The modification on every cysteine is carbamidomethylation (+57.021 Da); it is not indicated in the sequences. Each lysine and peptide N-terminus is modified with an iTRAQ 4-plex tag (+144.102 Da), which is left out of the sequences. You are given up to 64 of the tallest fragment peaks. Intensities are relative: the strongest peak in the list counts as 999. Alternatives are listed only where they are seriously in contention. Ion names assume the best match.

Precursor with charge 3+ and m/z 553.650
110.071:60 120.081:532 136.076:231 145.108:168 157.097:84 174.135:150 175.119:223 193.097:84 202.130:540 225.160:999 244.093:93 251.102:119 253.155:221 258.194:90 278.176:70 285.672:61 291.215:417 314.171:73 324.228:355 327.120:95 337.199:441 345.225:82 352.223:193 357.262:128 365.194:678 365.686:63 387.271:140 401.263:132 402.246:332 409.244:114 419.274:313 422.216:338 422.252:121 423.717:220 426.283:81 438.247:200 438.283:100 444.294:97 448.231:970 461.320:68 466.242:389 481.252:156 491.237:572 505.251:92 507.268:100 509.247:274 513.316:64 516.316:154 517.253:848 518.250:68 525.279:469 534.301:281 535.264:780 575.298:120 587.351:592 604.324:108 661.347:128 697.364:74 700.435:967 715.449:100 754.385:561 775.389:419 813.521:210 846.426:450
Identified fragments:
175.119: y1+
387.271: y3+
516.316: y4+
587.351: y5+
700.435: y6+
813.521: y7+
258.194: b1+
357.262: b2+
444.294: b3+
604.324: b4+
661.347: b5+
775.389: b6+
846.426: b7+
426.283: b3-H2O+
314.171: internal-IAE
145.108: cleaved tag
Shortlist:
1. IVSCGNAIIAEVLR (99%)
Mods: only the fixed ones
Molecular formula: C69[13C]3H127N20[15N]O21S
Calculated mass: 1657.9307 Da
Explained intensity: 23%
Backbone bonds with an ion: 12 of 13
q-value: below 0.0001
Source protein: WASH complex subunit 5 (Washc5, Q8C2E7)
Location: 18-31
Organism: Mus musculus
Residues whose order the peaks leave open: V12-L13

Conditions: Sample source (organism): Mus musculus. Recorded for this sample: material: sperm; itraq mix: Cmtm4 knockout and wild type. Digested with trypsin. The experiment used Q Exactive as its mass spectrometer.